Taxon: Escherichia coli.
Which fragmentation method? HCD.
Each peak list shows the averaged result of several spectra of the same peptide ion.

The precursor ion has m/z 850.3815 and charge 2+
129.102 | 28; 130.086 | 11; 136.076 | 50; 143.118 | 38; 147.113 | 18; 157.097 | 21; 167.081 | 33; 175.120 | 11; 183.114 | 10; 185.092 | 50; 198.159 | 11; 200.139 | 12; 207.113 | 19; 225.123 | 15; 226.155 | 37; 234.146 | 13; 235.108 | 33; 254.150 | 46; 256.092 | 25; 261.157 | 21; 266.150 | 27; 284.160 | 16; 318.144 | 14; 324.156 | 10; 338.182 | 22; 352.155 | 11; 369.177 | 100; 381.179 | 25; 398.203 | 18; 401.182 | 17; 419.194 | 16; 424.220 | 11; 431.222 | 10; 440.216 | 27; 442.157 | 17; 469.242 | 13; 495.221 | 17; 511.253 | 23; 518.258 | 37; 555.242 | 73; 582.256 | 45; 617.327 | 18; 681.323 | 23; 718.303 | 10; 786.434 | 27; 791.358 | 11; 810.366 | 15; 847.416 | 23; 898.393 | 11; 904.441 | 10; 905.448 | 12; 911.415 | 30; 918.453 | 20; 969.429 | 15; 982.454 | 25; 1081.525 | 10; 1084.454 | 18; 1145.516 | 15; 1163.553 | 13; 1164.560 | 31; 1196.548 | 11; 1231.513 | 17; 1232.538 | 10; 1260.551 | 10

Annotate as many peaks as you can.
y1	147.11
y2	261.16
y3	424.22
y4	511.25
y8	898.39
y9	969.43
y10	1084.45
b2	185.09
b3	284.16
b4	398.20
b5	469.24
y1-H2O	129.10
y1-NH3	130.09
b2-H2O	167.08
b3-H2O	266.15
b4-NH3	381.18
a2	157.10
imm Y	136.08

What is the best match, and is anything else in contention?
PSVNAFDASNADSYNK
ID confidence: confident

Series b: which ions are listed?
b2, b3, b4 and b5.

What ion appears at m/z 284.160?
The peak at m/z 284.160 is b3: the first 3 residues (PSV), charge 1+.